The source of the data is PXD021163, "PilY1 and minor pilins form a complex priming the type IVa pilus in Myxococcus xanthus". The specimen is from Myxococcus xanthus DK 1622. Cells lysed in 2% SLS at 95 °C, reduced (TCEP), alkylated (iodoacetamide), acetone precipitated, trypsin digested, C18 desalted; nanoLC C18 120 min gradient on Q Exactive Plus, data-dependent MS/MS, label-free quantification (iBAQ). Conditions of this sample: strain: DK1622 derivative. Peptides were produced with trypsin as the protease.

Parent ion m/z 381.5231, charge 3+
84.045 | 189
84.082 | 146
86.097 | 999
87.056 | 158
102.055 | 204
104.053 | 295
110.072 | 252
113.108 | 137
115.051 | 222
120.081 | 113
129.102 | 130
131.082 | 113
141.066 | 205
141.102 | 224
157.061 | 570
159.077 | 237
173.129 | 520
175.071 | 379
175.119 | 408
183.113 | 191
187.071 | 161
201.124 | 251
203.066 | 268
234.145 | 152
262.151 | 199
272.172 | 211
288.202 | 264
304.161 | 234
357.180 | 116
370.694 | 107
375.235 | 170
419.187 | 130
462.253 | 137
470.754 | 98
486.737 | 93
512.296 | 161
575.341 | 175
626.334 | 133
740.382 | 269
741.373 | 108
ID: SDSLNNHLSR (prob. 99%)
PTMs: none
Calculated monoisotopic mass: 1141.5476 Da
Intensity explained: 39%
Backbone bonds with an ion: 7 of 9
From protein: Glucose-1-phosphate adenylyltransferase (glgC, Q1DC47)
Precursor neutral mass: 1141.547 Da
Peak assignments: 175.12 y1, 262.15 y2, 375.24 y3, 512.30 y4, 626.33 y5, 740.38 y6, 370.69 y6(2+), 470.75 y8(2+), 203.07 b2, 175.07 a2, 86.10 immonium L/I, 87.06 immonium N, 110.07 immonium H